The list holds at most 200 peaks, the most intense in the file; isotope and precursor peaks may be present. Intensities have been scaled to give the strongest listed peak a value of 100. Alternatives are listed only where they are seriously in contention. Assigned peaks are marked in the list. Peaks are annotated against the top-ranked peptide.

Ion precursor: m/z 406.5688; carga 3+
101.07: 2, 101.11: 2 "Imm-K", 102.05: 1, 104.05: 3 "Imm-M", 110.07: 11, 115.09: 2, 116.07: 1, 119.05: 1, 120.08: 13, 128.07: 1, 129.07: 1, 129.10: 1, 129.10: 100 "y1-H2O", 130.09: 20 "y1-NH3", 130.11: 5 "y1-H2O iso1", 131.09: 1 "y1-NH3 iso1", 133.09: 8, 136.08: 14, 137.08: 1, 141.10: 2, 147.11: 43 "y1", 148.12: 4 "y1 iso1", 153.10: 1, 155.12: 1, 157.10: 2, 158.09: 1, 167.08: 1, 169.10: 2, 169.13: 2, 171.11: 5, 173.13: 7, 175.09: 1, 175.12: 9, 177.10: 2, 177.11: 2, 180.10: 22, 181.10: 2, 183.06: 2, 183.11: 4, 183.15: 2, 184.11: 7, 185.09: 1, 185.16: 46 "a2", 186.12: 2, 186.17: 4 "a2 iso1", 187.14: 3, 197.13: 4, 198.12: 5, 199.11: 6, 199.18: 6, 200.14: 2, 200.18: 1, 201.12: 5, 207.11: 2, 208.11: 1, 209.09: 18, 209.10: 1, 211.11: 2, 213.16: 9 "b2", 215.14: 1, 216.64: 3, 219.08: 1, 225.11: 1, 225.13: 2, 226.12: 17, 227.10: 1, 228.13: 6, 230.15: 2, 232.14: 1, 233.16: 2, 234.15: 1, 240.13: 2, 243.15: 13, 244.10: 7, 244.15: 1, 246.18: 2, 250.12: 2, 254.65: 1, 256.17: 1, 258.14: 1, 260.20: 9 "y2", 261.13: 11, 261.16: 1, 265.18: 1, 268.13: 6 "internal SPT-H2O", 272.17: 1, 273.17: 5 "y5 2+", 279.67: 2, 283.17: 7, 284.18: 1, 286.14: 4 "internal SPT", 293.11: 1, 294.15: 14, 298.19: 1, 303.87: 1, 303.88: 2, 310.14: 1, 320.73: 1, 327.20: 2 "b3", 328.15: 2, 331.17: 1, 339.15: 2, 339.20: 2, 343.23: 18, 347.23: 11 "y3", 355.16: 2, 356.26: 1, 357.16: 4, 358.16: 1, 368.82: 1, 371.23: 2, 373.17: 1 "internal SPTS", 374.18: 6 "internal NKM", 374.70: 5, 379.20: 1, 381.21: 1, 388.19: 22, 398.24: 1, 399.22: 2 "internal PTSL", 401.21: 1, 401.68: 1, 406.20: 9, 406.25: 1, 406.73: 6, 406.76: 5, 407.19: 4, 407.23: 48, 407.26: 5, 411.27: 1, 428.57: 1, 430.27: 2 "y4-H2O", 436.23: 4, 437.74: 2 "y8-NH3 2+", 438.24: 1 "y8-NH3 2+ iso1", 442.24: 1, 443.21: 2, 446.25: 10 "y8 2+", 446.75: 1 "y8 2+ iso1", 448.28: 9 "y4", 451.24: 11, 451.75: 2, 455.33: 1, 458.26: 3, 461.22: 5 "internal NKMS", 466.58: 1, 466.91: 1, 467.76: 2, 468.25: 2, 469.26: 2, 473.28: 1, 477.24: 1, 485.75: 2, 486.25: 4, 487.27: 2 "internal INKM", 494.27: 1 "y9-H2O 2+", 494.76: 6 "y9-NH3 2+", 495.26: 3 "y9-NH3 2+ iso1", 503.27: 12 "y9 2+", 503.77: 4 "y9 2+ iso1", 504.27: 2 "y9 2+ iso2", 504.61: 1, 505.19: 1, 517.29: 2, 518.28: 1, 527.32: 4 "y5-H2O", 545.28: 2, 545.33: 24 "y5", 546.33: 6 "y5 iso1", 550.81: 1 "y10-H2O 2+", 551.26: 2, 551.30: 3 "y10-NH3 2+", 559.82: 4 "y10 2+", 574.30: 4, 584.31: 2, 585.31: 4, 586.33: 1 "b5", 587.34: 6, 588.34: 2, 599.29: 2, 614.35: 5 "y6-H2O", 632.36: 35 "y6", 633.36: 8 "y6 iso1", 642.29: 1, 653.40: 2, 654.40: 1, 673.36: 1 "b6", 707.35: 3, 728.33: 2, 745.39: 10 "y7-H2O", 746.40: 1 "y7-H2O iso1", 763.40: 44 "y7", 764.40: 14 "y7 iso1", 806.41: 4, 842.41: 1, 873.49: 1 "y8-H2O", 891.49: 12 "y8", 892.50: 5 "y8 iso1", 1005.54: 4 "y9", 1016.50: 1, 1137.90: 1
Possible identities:
#1 VINKMSPTSLK (99%)
Mods: none; Chemical formula: C53H96N14O16S; Monoisotopic mass: 1216.6849 Da; Intensity explained: 49%; Cleavages seen: 10 of 10; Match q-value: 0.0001; Source protein: 3-hydroxyisobutyryl-CoA hydrolase, mitochondrial (HIBCH, Q6NVY1); Residues: 298-308; Residues the ladder does not order: none

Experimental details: Sample origin: Homo sapiens. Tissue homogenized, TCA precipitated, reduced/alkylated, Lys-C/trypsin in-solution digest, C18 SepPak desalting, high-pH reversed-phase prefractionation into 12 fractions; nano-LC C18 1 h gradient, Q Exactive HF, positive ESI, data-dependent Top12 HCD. Experimental condition: material: right atrium biopsy; clinical group: mitral valve regurgitation; fraction: 3. Proteolysis was carried out with trypsin. MS2 fragmentation method: HCD.